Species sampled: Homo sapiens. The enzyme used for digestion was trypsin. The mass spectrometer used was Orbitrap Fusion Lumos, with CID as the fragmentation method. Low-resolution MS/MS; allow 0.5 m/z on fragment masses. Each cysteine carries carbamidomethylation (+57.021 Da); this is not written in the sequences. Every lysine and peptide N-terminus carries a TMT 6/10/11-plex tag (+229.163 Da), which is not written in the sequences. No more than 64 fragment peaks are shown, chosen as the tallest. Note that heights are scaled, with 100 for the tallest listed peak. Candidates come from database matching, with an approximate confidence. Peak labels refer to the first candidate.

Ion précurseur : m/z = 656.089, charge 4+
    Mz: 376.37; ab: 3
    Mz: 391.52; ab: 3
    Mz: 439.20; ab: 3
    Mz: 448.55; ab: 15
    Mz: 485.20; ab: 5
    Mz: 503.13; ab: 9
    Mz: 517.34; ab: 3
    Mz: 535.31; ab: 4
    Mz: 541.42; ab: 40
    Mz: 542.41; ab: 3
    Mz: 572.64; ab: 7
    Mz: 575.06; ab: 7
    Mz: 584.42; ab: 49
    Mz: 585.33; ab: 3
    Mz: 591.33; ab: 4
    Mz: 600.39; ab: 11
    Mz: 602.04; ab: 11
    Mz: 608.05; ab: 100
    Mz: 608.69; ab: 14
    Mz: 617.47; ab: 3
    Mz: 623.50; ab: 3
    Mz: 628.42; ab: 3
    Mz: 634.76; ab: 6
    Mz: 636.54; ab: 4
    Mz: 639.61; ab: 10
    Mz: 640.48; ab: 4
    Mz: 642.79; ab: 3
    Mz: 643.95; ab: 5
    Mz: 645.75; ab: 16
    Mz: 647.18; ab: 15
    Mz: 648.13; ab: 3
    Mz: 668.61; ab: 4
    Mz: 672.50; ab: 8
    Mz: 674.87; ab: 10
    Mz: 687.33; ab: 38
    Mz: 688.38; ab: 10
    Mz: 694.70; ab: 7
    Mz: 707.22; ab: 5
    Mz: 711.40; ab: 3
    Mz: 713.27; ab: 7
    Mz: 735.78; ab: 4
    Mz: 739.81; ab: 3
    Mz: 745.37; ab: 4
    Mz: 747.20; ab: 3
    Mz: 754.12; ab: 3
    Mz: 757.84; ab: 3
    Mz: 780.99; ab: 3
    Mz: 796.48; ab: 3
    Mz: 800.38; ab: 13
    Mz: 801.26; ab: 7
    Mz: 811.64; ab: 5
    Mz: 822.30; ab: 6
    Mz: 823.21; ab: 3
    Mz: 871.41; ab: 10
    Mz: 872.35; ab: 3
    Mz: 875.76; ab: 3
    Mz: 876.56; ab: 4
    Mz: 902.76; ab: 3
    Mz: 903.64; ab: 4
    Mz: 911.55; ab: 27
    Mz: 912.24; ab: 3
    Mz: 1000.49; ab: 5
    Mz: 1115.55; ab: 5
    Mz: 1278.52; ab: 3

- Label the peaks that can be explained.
  485.20: y3
503.13: b9^3
541.42: b10^3
584.42: b11^3
600.39: y4
608.05: b12^3
608.69: b7^2
639.61: y10^2
645.75: b13^3
674.87: b14^3
687.33: y5
688.38: y5 isotope
754.12: b9^2
800.38: y6
801.26: y6 isotope
811.64: b10^2
871.41: y7
872.35: y7 isotope
911.55: b12^2
1000.49: y8
1115.55: y9
1278.52: y10

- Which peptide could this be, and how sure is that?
  KAFTHTAQYDEAISDYFR, 0.99

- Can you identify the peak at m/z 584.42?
  At m/z 584.42 the ion is b11^3, which denotes the first 11 residues (KAFTHTAQYDE), charge 3+.

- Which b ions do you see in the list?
  b7, b9, b10, b11, b12, b13 and b14.

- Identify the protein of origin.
  Bifunctional purine biosynthesis protein ATIC (ATIC, P31939), residues 177 to 194.

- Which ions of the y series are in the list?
  y3, y4, y5, y6, y7, y8, y9 and y10.